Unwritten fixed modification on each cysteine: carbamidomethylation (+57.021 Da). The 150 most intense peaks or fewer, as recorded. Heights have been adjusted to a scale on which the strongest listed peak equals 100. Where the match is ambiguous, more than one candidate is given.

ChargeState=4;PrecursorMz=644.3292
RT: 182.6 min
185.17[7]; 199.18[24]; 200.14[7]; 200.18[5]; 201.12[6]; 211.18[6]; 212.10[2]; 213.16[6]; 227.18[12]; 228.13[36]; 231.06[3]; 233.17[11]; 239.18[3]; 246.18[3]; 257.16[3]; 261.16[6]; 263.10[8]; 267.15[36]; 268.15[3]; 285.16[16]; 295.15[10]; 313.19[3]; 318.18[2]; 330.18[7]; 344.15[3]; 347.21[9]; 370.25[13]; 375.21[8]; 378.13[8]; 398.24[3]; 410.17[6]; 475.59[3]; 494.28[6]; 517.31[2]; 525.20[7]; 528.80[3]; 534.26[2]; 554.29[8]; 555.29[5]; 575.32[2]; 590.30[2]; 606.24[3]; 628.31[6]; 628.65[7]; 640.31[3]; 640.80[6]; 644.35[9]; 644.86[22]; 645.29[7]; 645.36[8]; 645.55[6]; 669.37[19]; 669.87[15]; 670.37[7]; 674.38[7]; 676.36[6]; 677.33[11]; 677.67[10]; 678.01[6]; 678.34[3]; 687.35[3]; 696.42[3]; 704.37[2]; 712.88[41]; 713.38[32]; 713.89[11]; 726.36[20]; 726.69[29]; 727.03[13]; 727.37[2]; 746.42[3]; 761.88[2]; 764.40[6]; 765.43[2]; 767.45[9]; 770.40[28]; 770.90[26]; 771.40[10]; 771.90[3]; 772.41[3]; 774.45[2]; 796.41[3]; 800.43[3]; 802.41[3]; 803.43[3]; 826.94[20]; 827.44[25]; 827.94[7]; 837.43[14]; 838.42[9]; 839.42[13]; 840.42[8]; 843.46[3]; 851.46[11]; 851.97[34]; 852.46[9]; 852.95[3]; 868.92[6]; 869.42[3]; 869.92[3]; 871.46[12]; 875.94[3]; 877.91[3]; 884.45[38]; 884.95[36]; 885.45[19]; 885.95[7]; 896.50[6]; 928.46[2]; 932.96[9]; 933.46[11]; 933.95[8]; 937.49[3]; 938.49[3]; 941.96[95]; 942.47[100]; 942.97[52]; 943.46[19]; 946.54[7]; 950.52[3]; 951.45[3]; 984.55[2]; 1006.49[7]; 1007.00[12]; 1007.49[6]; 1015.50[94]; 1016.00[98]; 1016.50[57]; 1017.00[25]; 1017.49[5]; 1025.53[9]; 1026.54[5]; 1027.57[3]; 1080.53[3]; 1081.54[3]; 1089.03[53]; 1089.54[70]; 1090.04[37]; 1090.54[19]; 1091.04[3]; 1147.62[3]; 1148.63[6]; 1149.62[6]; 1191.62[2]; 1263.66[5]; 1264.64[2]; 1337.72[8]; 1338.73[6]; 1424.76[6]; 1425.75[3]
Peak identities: y2 +VK 246.18 | y5 +FRF 696.42 | y6 +A 767.45 | y7 +E 896.50 | y8 +E 1025.53 | y11 +PSK 1337.72 | y11 2+ 669.37 | y12 +S 1424.76 | y12 2+ 712.88 | y12 3+ 475.59 | y13 2+ +D 770.40 | y14 2+ +L 826.94 | y15 2+ +D 884.45 | y16 2+ +D 941.96 | y16 3+ 628.31 | y17 2+ +F 1015.50 | y17 3+ 677.33 | y18 2+ +F 1089.03 | y18 3+ 726.36 | b3 +GIG 228.13 | b4 +G 285.16 | b5 +I 398.24 | y12-NH3 2+ 704.37 | y13-NH3 2+ 761.88 | y15-NH3 2+ 875.94 | y16-H2O 2+ 932.96 | y17-H2O 2+ 1006.49 | y17-NH3 2+ 1007.00 | y18-NH3 2+ 1080.53 | b4-H2O 267.15 | a3 200.14 | a4 257.16 | a5 370.25 | int DD 231.06 | int IF-CO 233.17 | int IF 261.16 | int FD 263.10 | int FF 295.15 | int PSK 313.19 | int GIF 318.18 | int DDL 344.15 | int GGIF 375.21 | int FDD 378.13 | int FFD 410.17 | int FFDD 525.20 | b4-H2O isotope 268.15 | y16 3+ isotope 628.65 | y11 2+ isotope 669.87 | y11 2+ 2nd isotope 670.37 | y17 3+ isotope 677.67 | y17 3+ 2nd isotope 678.01 | y12 2+ isotope 713.38 | y12 2+ 2nd isotope 713.89 | y18 3+ isotope 726.69 | y18 3+ 2nd isotope 727.03 | y18 3+ 3rd isotope 727.37 | y13 2+ isotope 770.90 | y13 2+ 2nd isotope 771.40 | y13 2+ 3rd isotope 771.90 | y14 2+ isotope 827.44 | y14 2+ 2nd isotope 827.94 | y15 2+ isotope 884.95 | y15 2+ 2nd isotope 885.45 | y15 2+ 3rd isotope 885.95 | y16-H2O 2+ isotope 933.46 | y16-H2O 2+ 2nd isotope 933.95 | y16 2+ isotope 942.47 | y16 2+ 2nd isotope 942.97 | y16 2+ 3rd isotope 943.46 | y17-NH3 2+ isotope 1007.49 | y17 2+ isotope 1016.00 | y17 2+ 2nd isotope 1016.50 | y17 2+ 3rd isotope 1017.00 | y8 isotope 1026.54 | y18 2+ isotope 1089.54 | y18 2+ 2nd isotope 1090.04 | y18 2+ 3rd isotope 1090.54 | y11 isotope 1338.73 | y12 isotope 1425.75
Suggested sequence: GIGGIFFDDLDSPSKEEAFRFVK (confidence 99%)
Modified residues: none
Molecular formula: C119H176N28O36
Calculated monoisotopic mass: 2573.2802 Da
Cleavages seen: 15 of 22
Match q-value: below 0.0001
Protein match: Oxygen-dependent coproporphyrinogen-III oxidase, mitochondrial (Cpox, P36552)
Position in protein: 322-344
Taxon: Mus musculus
Neutral mass: 2573.288 Da
Residues whose order the peaks leave open: G1-G3, P13-K15, F19-F21, V22-K23

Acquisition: The specimen is from Mus musculus. The sample was digested using trypsin. These are HCD spectra acquired on Q Exactive.